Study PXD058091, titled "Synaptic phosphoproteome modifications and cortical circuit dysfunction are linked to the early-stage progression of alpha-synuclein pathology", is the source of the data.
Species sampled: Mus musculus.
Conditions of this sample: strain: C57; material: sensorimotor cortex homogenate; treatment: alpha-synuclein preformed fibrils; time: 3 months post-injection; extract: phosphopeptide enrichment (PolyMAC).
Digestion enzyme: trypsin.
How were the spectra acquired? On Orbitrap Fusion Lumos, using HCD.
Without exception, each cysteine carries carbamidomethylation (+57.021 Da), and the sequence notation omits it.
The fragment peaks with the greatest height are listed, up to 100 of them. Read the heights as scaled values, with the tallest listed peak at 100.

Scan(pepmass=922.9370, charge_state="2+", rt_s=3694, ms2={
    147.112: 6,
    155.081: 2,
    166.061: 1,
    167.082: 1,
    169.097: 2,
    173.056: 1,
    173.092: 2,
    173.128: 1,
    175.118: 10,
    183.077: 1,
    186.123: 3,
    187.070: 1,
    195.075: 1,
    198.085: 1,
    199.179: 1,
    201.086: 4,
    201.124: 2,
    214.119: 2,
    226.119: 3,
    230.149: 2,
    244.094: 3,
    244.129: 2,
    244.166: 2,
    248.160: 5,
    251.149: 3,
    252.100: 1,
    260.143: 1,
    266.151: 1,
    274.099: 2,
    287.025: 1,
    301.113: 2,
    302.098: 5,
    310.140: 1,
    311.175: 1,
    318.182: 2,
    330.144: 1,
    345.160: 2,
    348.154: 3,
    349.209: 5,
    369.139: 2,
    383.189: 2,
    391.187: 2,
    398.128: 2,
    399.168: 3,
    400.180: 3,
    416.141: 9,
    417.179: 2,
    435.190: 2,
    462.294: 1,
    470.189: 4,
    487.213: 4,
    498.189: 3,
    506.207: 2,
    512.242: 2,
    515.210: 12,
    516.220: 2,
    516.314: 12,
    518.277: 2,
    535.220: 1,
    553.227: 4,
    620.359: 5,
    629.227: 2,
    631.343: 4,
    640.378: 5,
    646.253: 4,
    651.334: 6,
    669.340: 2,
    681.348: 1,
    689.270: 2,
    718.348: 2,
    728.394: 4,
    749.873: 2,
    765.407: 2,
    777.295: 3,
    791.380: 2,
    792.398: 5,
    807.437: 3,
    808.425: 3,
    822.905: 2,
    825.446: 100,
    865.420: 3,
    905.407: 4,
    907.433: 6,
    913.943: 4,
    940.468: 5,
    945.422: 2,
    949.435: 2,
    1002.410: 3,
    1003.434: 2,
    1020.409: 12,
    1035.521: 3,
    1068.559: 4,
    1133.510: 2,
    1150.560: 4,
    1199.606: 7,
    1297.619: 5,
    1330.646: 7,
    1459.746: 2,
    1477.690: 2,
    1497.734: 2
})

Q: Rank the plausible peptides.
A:
1. DGENVMMKDPPDLLDR, probability 0.90

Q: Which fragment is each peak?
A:
mz,ion
173.056,b2
175.118,y1
186.123,internal NV-CO
187.070,internal GE
214.119,internal NV
244.094,internal EN
244.129,internal KD
260.143,internal MK
274.099,a3
301.113,internal GEN
302.098,b3
310.140,internal DPP
345.160,internal NVM
398.128,b4-H2O
400.180,internal GENV
416.141,b4
487.213,a5
498.189,b5-NH3
506.207,internal MMKD
515.210,b5
516.314,y4
629.227,b6-NH3
631.343,y5
646.253,b6
651.334,internal PPDLLD
728.394,y6
777.295,b7
807.437,y7-H2O
808.425,y7-NH3
825.446,y7
865.420,y15++
940.468,y8
1002.410,b9-H2O
1020.409,b9
1068.559,y9
1199.606,y10
1330.646,y11
Looks chimeric with: EAFSLFDKDGDGTITTK [z=2] - y1 147.112, b2 201.086, y2 248.160, b3 348.154, y3 349.209, b4 435.190, y4 462.294, y6 620.359, y9 907.433, y11 1150.560, y12 1297.619, y14 1497.734